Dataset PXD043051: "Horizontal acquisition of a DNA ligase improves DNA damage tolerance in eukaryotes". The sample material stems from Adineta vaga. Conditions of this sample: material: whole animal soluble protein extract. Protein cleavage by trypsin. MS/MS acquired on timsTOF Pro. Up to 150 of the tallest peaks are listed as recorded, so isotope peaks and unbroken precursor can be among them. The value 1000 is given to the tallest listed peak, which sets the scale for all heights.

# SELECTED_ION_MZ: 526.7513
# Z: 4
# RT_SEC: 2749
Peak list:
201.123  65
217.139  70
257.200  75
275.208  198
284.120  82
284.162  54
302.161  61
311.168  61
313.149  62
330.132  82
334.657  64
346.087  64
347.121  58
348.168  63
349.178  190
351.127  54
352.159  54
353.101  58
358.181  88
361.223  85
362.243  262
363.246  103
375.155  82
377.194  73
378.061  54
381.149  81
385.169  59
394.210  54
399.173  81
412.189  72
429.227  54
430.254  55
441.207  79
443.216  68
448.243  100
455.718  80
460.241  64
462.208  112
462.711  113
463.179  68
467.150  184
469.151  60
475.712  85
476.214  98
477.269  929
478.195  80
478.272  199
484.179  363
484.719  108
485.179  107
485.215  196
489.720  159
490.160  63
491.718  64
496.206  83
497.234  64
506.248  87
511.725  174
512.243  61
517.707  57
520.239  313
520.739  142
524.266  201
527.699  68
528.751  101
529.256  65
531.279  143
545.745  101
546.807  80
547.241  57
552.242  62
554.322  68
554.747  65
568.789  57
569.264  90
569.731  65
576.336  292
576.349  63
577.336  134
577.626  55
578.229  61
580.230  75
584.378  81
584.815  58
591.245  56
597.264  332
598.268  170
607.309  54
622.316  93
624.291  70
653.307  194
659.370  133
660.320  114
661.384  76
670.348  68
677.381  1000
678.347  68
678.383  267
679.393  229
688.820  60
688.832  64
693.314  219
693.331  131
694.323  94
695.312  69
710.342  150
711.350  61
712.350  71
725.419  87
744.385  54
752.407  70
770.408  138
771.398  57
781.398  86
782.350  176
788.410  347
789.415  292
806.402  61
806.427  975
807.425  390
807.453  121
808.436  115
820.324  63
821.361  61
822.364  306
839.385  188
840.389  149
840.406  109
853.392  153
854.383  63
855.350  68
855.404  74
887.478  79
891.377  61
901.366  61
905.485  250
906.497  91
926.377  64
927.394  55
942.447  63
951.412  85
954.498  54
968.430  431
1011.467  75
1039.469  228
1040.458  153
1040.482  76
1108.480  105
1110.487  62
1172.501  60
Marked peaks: 677.381 (y(6)); 477.269 (y(4)); 968.430 (b(7)); 484.179 (b(3)); 597.264 (b(4)); 520.239 (b(8)++); 576.336 (y(5)); 678.383 (y(6) iso1); 362.243 (y(3)); 905.485 (y(8)); 1039.469 (b(8)); 524.266 (y(9)-H2O++); 478.272 (y(4) iso1); 275.208 (y(2)); 653.307 (b(16)+++); 839.385 (b(6)); 598.268 (b(4) iso1); 710.342 (b(5)); 840.389 (b(6) iso1); 520.739 (b(8)++ iso1); 577.336 (y(5) iso1); 659.370 (y(6)-H2O); 484.719 (b(7)++); 485.179 (b(3) iso1); 363.246 (y(3) iso1); 476.214 (b(7)-H2O++ iso1); 569.264 (a(4)); 475.712 (b(7)-H2O++); 330.132 (int EEA); 887.478 (y(8)-H2O); 1011.467 (a(8)); 624.291 (y(11)-H2O++); 443.216 (int LEEA); 201.123 (int TV); 460.241 (y(4)-NH3); 688.832 (y(12)-H2O++); 490.160 (int EEAC(+57.02)); 711.350 (b(5) iso1); 347.121 (b(2)); 568.789 (y(10)++); 591.245 (b(9)-H2O++)
Proposed peptide: WC(+57.02)HLLEEAC(+57.02)IDTVDSKK (confident)
Modifications: carbamidomethylation on C2 and carbamidomethylation on C9
Chemical formula: C90H142N24O30S2
Intensity explained: 42%
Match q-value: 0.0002
Precursor neutral mass: 2102.976 Da